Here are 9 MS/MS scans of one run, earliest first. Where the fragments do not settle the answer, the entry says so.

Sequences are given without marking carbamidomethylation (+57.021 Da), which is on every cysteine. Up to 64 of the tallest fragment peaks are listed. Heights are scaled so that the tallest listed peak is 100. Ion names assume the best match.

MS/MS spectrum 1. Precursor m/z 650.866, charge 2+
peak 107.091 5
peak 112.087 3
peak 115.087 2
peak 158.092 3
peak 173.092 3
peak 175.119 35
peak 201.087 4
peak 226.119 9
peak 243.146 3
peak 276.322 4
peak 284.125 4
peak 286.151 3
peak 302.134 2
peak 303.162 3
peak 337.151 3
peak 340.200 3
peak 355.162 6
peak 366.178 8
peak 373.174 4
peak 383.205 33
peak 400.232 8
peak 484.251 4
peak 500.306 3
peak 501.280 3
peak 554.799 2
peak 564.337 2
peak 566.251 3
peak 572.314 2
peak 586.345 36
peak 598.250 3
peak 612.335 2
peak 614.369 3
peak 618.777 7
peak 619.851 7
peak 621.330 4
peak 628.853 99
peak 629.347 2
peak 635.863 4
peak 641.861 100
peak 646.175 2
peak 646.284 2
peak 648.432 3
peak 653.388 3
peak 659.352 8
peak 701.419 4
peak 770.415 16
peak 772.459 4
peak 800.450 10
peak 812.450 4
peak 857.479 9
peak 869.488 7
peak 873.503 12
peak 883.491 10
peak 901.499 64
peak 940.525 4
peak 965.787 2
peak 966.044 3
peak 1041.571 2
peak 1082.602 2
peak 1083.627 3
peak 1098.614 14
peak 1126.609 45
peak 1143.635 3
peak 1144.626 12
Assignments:
112.09	imm R-NH3
158.09	y1-NH3
173.09	a2
175.12	y1
201.09	b2
226.12	internal PQ
284.13	b3-H2O
286.15	y2-NH3
302.13	b3
355.16	b4-H2O
373.17	b4
383.21	y3-NH3
400.23	y3
484.25	y4-NH3
500.31	y9++
501.28	y4
554.80	b11-H2O++
572.31	y5
586.35	y11++
641.86	precursor-H2O++
659.35	y6
772.46	a8
800.45	b8
812.45	y7-NH3
873.50	a9
883.49	b9-H2O
901.50	b9
1083.63	y10-NH3
1098.61	a11
1126.61	b11
Candidate: EATAVK[Trimethyl]SATPQR [probable]

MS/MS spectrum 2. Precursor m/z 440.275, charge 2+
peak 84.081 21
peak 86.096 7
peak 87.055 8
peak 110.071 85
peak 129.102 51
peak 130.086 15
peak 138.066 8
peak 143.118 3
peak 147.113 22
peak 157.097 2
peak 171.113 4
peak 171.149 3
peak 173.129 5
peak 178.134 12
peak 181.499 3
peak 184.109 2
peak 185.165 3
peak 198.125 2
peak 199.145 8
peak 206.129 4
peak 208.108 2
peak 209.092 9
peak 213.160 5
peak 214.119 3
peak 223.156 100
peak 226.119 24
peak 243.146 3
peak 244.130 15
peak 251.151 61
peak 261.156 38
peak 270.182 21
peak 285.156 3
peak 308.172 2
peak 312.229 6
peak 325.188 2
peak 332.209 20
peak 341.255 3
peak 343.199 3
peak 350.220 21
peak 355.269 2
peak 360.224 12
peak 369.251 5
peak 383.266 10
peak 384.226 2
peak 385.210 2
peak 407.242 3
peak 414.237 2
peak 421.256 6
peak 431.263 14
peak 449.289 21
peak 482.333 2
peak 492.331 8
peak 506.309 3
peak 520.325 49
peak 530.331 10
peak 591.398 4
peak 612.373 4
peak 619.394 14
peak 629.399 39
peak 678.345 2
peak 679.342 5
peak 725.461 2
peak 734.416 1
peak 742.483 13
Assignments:
84.08	imm K-NH3
86.10	imm L/I
110.07	imm H
129.10	y1-H2O
130.09	y1-NH3
147.11	y1
223.16	a2
243.15	y3-H2O
244.13	y3-NH3
251.15	b2
261.16	y3
369.25	internal PTK[Trimethyl]
482.33	internal IPTK[Trimethyl]
591.40	a5
612.37	y6-NH3
619.39	b5
629.40	y6
725.46	y7-NH3
742.48	y7
Candidate: HIPTK[Trimethyl]GGK [probable]

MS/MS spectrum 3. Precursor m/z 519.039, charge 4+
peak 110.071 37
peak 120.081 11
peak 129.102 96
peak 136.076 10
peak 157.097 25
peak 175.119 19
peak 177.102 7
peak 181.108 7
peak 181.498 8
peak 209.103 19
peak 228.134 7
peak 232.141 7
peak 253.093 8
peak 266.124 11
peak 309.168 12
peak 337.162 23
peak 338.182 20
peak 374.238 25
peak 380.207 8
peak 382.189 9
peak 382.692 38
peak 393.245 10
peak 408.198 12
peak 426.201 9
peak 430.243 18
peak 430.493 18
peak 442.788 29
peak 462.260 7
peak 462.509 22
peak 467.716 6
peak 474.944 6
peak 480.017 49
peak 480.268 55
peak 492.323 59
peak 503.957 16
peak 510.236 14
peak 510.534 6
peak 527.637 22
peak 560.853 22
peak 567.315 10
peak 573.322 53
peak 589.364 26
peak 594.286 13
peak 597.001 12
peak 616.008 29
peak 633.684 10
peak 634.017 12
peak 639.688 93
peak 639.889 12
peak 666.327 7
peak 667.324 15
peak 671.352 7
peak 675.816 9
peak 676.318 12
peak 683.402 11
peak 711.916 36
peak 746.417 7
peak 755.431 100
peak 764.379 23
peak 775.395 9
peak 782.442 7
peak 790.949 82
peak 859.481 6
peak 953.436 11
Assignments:
110.07	imm H
129.10	a2
157.10	b2
175.12	y1
181.11	internal AH-CO
209.10	internal AH
228.13	b3
266.12	internal GAH
337.16	internal AGAH
338.18	b5-H2O
374.24	y11+++
393.25	y12+++
442.79	y9++
462.26	y20++++
474.94	y15+++
480.02	y21++++
480.27	y21++++ isotope
492.32	y10++
503.96	y16+++
527.64	y17+++
560.85	y11++
573.32	y18+++
589.36	y12++
597.00	y19+++
616.01	y20+++
633.68	b22+++
634.02	b22+++ isotope
639.69	y21+++
639.89	y13++
683.40	y14++
711.92	y15++
755.43	y16++
782.44	y17-NH3++
790.95	y17++
859.48	y18++
Candidate: GVAGAHASGSTGHVAK[Trimethyl]VAGGALR [likely]

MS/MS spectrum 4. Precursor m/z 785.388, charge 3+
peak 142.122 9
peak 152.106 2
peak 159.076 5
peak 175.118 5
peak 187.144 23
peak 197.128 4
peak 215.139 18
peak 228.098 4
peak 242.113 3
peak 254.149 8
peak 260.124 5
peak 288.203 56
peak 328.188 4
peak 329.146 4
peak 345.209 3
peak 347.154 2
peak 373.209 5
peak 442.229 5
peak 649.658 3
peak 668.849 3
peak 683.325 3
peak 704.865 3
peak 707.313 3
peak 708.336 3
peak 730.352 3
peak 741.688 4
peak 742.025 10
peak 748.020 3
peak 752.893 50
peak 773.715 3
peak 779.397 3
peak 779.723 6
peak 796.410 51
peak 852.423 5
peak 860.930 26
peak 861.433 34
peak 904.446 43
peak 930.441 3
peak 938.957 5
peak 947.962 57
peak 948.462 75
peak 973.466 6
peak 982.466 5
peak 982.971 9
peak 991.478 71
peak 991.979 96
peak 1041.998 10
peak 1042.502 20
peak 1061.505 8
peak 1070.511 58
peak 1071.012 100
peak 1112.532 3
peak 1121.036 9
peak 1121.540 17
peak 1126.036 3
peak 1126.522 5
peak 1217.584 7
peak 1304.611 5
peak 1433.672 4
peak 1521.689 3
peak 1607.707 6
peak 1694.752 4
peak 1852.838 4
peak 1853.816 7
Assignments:
159.08	internal TG
175.12	y1
187.14	a2
197.13	b2-H2O
215.14	b2
242.11	internal TGT-H2O
254.15	b3-H2O
260.12	internal TGT
288.20	y2
347.15	internal TGTS
373.21	b4
442.23	b5-H2O
668.85	y12++
707.31	y6
752.89	y14++
796.41	y15++
852.42	y16-NH3++
860.93	y16++
861.43	y16++ isotope
904.45	b18++
938.96	y18-H2O++
947.96	y18++
948.46	y18++ isotope
982.47	y19-H2O++
982.97	y19-NH3++
991.48	y19++
991.98	y19++ isotope
1042.00	y20++
1042.50	y20++ isotope
1061.51	y21-H2O++
1070.51	y21++
1071.01	y21++ isotope
1112.53	y22-NH3++
1121.04	y22++
1121.54	y22++ isotope
Candidate: LTGTSSSESPATSK[Trimethyl]TAVCGSDLR [likely]

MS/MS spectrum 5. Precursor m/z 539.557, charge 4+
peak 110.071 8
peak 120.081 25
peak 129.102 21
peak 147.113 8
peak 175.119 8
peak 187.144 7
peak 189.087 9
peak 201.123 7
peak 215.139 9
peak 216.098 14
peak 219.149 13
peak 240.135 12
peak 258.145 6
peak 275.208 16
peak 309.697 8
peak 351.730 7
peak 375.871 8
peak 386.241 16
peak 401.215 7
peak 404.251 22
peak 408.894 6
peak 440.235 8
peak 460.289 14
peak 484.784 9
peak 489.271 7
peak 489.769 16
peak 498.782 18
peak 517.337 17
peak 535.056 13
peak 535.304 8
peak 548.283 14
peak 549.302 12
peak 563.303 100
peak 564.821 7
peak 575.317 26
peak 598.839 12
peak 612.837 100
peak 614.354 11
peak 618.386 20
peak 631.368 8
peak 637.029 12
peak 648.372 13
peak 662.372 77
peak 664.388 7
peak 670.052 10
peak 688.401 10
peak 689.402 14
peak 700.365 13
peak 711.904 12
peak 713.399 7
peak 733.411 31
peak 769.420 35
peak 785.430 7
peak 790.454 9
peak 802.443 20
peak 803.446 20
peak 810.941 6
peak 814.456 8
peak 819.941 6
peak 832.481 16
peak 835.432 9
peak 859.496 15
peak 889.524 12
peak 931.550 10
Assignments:
110.07	imm H
120.08	imm F
129.10	y1-H2O
147.11	y1
187.14	internal TI-CO
215.14	internal TI
219.15	a2
258.15	b4-NH3++
275.21	y2
309.70	y5++
375.87	b9+++
386.24	y3-H2O
404.25	y3
408.89	b10+++
498.78	b8++
517.34	y4
535.06	precursor-H2O++++
535.30	precursor-NH3++++
563.30	b9++
612.84	b10++
614.35	b5-NH3
618.39	y5
637.03	y16+++
662.37	b11++
670.05	y17+++
711.90	b12++
733.41	y6
769.42	b13++
803.45	y14-H2O++
810.94	b14-H2O++
819.94	b14++
832.48	y7
859.50	b7
931.55	y8
Candidate: FVDK[Trimethyl]VVEHEVVVDTIEKK [likely]

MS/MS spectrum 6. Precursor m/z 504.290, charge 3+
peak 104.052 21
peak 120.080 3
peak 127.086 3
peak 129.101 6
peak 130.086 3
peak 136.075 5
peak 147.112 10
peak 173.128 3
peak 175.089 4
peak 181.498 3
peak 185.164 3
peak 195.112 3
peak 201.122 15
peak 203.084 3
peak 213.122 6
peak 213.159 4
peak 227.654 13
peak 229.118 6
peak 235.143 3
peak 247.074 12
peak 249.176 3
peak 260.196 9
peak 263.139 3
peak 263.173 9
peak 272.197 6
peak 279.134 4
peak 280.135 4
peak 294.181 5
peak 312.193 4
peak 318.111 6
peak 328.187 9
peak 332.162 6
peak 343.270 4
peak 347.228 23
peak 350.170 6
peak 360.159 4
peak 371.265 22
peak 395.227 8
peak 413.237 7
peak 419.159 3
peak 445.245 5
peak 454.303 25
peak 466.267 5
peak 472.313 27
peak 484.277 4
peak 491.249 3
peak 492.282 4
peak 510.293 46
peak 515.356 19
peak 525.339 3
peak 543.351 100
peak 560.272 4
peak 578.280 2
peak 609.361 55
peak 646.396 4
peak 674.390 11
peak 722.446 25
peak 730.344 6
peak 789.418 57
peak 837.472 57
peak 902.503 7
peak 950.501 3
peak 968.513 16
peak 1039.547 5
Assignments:
104.05	imm M
129.10	y1-H2O
130.09	y1-NH3
136.08	imm Y
147.11	y1
173.13	internal TV-CO
175.09	internal AM-CO
185.16	internal IV-CO
201.12	internal TV
203.08	internal AM
213.16	internal IV
227.65	b4-H2O++
229.12	internal DI
235.14	internal VY-CO
247.07	internal MD
260.20	y2
263.14	internal VY
263.17	b5-H2O++
272.20	b2
318.11	internal AMD
328.19	internal DIV
332.16	internal VYS-H2O
343.27	a3
347.23	y3
350.17	internal VYS
360.16	internal MDI
371.27	b3
419.16	internal TAMD
454.30	b4-H2O
472.31	b4
491.25	internal DIVY
492.28	y4-H2O
510.29	y4
515.36	a5
525.34	b5-H2O
543.35	b5
609.36	y5
646.40	a6
674.39	b6
722.45	y6
789.42	b7
837.47	y7
902.50	b8
950.50	y8-H2O
968.51	y8
1039.55	y9
Candidate: K[Trimethyl]TVTAMDIVYSLK [probable]

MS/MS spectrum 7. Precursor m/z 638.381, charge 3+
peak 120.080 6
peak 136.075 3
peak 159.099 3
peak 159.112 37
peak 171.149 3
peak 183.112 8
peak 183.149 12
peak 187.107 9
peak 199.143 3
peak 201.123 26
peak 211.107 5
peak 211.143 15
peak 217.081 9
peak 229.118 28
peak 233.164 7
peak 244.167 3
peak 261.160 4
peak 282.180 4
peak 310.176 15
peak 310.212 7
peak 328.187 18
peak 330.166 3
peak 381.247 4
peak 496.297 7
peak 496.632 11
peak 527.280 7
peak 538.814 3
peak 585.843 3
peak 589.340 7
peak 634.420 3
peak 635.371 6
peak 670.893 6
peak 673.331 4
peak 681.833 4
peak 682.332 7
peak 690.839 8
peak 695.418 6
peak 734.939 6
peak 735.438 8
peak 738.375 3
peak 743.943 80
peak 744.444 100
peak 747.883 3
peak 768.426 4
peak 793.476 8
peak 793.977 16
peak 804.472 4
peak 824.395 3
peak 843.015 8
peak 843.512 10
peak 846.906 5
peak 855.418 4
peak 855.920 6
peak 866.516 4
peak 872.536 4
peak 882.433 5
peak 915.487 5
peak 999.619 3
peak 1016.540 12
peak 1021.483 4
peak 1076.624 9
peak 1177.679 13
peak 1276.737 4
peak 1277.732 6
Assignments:
120.08	imm F
159.11	y3++
171.15	internal VV-CO
183.15	internal PI-CO
199.14	internal VV
201.12	a2
211.11	b2-H2O
211.14	internal PI
229.12	b2
310.18	b3-H2O
310.21	internal VPI
328.19	b3
538.81	y9++
589.34	y10++
634.42	y5
695.42	y12++
734.94	y13-H2O++
735.44	y13-NH3++
743.94	y13++
744.44	y13++ isotope
793.48	y14++
793.98	y14++ isotope
843.02	y15++
843.51	y15++ isotope
872.54	y7
1076.62	y9
1177.68	y10
1276.74	y11
1277.73	y11 isotope
Candidate: EVVVPIVTGFTHK[Trimethyl]FVAK [likely]; EVVVPIVTGFTHKFVAK[Trimethyl] [unlikely]

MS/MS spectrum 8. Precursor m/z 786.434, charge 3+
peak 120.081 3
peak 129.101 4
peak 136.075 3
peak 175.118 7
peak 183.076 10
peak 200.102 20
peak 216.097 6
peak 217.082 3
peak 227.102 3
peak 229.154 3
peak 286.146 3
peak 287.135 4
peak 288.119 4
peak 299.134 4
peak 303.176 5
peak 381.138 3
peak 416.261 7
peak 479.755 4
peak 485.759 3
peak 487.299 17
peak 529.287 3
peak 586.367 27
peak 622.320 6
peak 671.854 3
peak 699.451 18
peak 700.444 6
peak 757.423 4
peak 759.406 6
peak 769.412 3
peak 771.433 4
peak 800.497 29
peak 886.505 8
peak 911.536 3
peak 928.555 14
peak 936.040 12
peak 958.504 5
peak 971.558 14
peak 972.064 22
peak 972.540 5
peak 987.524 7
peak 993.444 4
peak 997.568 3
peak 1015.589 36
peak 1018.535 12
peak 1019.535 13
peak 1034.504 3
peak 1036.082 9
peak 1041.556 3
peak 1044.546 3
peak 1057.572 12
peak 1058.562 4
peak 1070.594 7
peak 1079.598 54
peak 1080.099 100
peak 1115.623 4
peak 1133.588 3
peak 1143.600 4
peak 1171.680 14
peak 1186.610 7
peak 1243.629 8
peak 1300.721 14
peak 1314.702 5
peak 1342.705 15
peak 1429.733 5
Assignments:
175.12	y1
183.08	b2-NH3
200.10	b2
216.10	internal QS
217.08	internal SE
287.14	b3
288.12	internal SEA
303.18	y2
416.26	y3
479.76	b9++
487.30	y4
529.29	b10++
586.37	y5
622.32	b12++
671.85	b13++
699.45	y6
800.50	y7
886.51	y16++
911.54	y8-NH3
928.56	y8
936.04	y17++
958.50	b9
971.56	y18++
972.06	y18++ isotope
997.57	y9-H2O
1015.59	y9
1036.08	y19++
1057.57	b10
1070.59	y20-H2O++
1079.60	y20++
1080.10	y20++ isotope
1171.68	y11
1186.61	b11
1243.63	b12
1300.72	y12
1314.70	a13
1342.71	b13
1429.73	b14
Candidate: AQSEAVMK[Trimethyl]AVEGVSQTLVALQR [probable]

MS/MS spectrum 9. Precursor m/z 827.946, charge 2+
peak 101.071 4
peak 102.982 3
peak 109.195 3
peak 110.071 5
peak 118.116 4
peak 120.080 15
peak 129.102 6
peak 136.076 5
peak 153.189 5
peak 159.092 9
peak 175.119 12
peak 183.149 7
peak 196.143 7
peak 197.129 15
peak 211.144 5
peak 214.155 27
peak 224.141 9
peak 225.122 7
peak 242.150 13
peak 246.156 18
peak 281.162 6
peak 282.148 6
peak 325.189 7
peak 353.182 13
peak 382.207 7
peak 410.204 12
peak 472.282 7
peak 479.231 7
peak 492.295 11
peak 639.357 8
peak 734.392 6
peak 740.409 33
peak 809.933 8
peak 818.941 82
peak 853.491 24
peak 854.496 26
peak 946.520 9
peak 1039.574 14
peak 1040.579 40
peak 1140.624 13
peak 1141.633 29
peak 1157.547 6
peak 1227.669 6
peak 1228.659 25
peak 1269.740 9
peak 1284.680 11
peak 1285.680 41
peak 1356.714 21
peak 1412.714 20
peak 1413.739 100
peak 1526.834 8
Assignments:
101.07	a1
120.08	imm F
159.09	imm W
175.12	y1
214.16	a2
224.14	b2-H2O
225.12	b2-NH3
242.15	b2
246.16	y2
281.16	b3-H2O
282.15	b3-NH3
353.18	b4-NH3
410.20	b5-NH3
492.30	y4
639.36	y5
740.41	y6
818.94	precursor-NH3++
853.49	y7
854.50	y7 isotope
1039.57	y8
1040.58	y8 isotope
1140.62	y9
1141.63	y9 isotope
1227.67	y10
1284.68	y11
1285.68	y11 isotope
1412.71	y13
Candidate: QLGAGSTWITFFVAR at M+1 [confident]

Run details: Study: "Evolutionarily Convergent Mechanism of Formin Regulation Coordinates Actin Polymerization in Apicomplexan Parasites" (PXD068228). Organism of origin: Toxoplasma gondii ME49. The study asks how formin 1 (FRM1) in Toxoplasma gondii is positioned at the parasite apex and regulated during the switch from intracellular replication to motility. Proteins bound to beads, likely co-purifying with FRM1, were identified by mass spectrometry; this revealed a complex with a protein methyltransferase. Conditions of this sample: strain: ME49; extract: in-gel tryptic digest. The protease used was trypsin. Acquired on Orbitrap Eclipse.